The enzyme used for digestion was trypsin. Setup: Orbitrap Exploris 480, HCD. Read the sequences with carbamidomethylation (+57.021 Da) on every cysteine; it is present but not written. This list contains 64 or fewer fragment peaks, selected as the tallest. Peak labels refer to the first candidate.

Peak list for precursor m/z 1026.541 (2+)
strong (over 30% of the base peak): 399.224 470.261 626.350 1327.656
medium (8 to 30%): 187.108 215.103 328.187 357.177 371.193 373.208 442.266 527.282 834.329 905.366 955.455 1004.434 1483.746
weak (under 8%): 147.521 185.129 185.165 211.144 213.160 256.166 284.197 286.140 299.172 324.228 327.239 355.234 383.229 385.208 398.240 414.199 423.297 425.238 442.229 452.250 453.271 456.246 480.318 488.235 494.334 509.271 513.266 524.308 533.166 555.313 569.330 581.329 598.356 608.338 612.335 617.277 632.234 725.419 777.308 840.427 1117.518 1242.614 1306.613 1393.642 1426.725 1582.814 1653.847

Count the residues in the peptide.
Residue count: 20.

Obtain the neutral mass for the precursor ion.
From (m/z − 1.00728) × 2 we get 2051.067 Da.

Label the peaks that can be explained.
373.208	y(3)
488.235	y(4)
617.277	y(5)
777.308	y(6)
834.329	y(7)
905.366	y(8)
1004.434	y(9)
1117.518	y(10)
1327.656	y(12)
1426.725	y(13)
1483.746	y(14)
1582.814	y(15)
1653.847	y(16)
215.103	b(2)
328.187	b(3)
399.224	b(4)
470.261	b(5)
569.330	b(6)
626.350	b(7)
725.419	b(8)
452.250	b(5)-H2O
608.338	b(7)-H2O
187.108	a(2)
442.266	a(5)
598.356	a(7)
185.129	int LA
185.165	int VL-CO
211.144	int PL
213.160	int VL
256.166	int LAA
284.197	int VLA
299.172	int AAVG
324.228	int PLI
355.234	int VLAA
423.297	int VPLI
494.334	int PLIVA

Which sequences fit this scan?
DVLAAVGVPLIVAGCEDPEK [99%]

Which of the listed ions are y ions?
y3, y4, y5, y6, y7, y8, y9, y10, y12, y13, y14, y15 and y16.

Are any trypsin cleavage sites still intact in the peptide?
No missed sites.

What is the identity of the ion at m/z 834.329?
That's y(7) at m/z 834.329, in other words the last 7 residues (GCEDPEK), charge 1+.